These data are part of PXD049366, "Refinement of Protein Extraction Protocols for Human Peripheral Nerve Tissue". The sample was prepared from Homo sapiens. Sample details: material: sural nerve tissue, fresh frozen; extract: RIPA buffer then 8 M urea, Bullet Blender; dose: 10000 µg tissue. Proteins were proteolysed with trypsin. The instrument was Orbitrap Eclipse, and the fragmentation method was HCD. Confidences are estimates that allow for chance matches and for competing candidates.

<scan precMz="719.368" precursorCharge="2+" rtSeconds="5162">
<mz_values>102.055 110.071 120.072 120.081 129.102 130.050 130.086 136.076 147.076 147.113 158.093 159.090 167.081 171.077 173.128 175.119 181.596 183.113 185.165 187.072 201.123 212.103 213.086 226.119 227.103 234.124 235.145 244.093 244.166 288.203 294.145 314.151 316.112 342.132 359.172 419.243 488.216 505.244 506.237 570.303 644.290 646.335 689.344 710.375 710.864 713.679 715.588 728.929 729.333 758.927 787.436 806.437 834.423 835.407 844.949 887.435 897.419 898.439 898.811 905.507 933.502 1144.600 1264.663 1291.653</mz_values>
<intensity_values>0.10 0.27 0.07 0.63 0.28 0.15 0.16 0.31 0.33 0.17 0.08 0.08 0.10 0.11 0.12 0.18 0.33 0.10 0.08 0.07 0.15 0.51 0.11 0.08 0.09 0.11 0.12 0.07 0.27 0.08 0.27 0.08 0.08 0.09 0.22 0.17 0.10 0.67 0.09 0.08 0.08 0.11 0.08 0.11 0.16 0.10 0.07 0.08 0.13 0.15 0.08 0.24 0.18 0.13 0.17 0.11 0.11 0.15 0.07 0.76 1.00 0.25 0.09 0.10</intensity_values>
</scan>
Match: YVRPGGGFVPNFQ
Certainty: leaning
Peaks accounted for:
y1: 147.076
y2: 294.145
y4: 505.244
b3: 419.243
b8: 834.423
b9: 933.502
b11: 1144.600
b12: 1291.653
b12++: 646.335
y1-NH3: 130.050
y4-NH3: 488.216
a2: 235.145
a8: 806.437
a9: 905.507
p-H2O++: 710.375
p-NH3++: 710.864
PGG internal: 212.103
PNF internal: 359.172
imm F: 120.081
imm Y: 136.076